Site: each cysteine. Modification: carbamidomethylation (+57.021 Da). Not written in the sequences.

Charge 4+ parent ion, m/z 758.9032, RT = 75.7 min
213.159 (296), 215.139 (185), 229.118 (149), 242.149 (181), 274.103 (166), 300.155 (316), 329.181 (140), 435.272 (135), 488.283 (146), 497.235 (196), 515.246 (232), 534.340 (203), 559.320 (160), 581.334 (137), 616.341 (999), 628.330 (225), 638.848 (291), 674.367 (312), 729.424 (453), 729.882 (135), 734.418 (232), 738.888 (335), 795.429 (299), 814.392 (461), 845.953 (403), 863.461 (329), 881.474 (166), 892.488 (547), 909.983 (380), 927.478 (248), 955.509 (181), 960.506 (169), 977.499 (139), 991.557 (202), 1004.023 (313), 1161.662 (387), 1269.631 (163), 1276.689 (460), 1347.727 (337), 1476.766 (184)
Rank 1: AGLSDAIADLVSTGATLEAN(deam)GLKEAEVIFR
Reliability: confident, 99%
Mods: deamidation on N20 | Monoisotopic mass: 3031.5714 Da | Precursor error: +4.1 ppm | Intensity explained: 75% | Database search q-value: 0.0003 | Protein match: ATP phosphoribosyltransferase (hisG, B6EJ87) | Organism: Aliivibrio salmonicida | Stretches of unproven order: A1-L3, D5-A6, A8-D9, G21-L22, A25-E26, I28-R30
Assigned peaks: {"internal LV": 213.159, "internal TL": 215.139, "internal DL": 229.118, "b3": 242.149, "internal SDA": 274.103, "internal DAI": 300.155, "b4": 329.181, "y3": 435.272, "b6-H2O": 497.235, "b6": 515.246, "y4": 534.340, "y10(2+)": 581.334, "b7": 628.330, "y11(2+)": 638.848, "y12(2+)": 674.367, "y13-H2O(2+)": 729.882, "y6": 734.418, "y13(2+)": 738.888, "y14(2+)": 795.429, "b9": 814.392, "y15(2+)": 845.953, "y7": 863.461, "y16(2+)": 881.474, "y17(2+)": 909.983, "b10": 927.478, "y18(2+)": 960.506, "y8": 991.557, "y19(2+)": 1004.023, "y10": 1161.662, "y11": 1276.689, "y12": 1347.727, "y13": 1476.766}

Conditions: Species of origin: Aliivibrio salmonicida LFI1238. Conditions of this sample: strain: LFI1238; medium: minimal medium with 1% beta-chitin as sole carbon source; time: mid-exponential phase. Protease used: trypsin. Acquired on Q Exactive with HCD.